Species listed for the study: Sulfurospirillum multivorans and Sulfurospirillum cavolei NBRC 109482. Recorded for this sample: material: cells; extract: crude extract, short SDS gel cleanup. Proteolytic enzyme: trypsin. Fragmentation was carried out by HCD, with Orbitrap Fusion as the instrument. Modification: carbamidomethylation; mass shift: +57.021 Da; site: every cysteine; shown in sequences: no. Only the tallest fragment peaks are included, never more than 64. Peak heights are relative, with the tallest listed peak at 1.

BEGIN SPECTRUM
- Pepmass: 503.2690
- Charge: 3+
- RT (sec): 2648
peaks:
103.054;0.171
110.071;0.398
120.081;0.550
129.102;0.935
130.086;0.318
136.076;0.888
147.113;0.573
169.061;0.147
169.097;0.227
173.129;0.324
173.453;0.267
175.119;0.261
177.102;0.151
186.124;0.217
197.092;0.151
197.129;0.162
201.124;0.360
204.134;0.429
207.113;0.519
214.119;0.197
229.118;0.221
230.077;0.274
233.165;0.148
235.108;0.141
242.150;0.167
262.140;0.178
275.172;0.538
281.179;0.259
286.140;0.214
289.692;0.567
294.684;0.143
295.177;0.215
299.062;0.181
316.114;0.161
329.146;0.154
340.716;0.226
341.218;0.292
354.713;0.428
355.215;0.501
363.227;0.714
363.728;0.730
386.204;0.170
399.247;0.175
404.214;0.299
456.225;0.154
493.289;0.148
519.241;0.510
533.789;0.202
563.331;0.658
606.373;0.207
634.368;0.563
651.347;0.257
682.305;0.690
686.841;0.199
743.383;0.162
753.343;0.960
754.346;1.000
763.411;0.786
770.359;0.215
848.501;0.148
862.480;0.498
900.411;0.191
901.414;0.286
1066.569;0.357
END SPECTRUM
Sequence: VNDLGFVEAPYRK [99%]
Modified residues: none
Molecular formula: C69H106N18O20
Protein's organism: Sulfurospirillum multivorans
Precursor neutral mass: 1506.785 Da
Order not fixed by the main ion series: V1-N2, G5-F6, P10-R12
Interpreted peaks: 129.102 [y1-H2O+]; 136.076 [imm(Y)]; 763.411 [y6+]; 563.331 [y4+]; 147.113 [y1+]; 634.368 [y5+]; 120.081 [imm(F)]; 862.480 [y7+]; 1066.569 [y9+]; 130.086 [y1-NH3+]; 186.124 [a2+]; 286.140 [DLG internal]; 533.789 [y9++]; 214.119 [b2+]; 329.146 [b3+]; 197.092 [b2-NH3+]